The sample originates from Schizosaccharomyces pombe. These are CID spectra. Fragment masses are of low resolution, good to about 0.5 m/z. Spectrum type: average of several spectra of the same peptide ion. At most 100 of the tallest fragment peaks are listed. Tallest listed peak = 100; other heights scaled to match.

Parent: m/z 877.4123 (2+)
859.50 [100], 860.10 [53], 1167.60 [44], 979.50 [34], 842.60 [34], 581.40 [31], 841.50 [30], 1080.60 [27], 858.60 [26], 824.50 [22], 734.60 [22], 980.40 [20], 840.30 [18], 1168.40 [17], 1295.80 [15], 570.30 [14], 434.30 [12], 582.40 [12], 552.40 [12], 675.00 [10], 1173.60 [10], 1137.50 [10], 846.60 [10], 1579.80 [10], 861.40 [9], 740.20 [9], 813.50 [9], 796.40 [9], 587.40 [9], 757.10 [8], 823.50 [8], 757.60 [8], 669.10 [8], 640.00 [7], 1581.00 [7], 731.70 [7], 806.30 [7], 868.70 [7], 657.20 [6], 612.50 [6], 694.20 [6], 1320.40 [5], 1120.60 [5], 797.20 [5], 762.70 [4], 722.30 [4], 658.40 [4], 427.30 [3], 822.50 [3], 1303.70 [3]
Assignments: [(434.30, "y(3)"), (581.40, "y(4)"), (979.50, "y(8)"), (1080.60, "y(9)"), (1167.60, "y(10)"), (1295.80, "y(11)"), (587.40, "b(6)"), (1173.60, "b(12)"), (1579.80, "b(15)"), (861.40, "y(7)-NH3"), (675.00, "y(12)-H2O++"), (796.40, "y(14)-H2O++"), (570.30, "b(6)-NH3"), (657.20, "b(7)-NH3"), (859.50, "b(9)-NH3"), (1303.70, "b(13)-NH3"), (868.70, "precursor-H2O++"), (582.40, "y(4) iso1"), (980.40, "y(8) iso1"), (1168.40, "y(10) iso1"), (1581.00, "b(15) iso1")]
ID: SGENAQSTTPSIFC(cam)VR
Posterior probability: 99%
Next best: none
Modified residues: carbamidomethylation on C14; Monoisotopic mass: 1752.8101 Da; Matched intensity: 54%; Cleavages seen: 7 of 15; Protein: Nucleoporin nup184 (nup184, Q9P7M8); Protein positions: 169-184; Order not shown by the fragments: S1-A5, T9-I12, C14-V15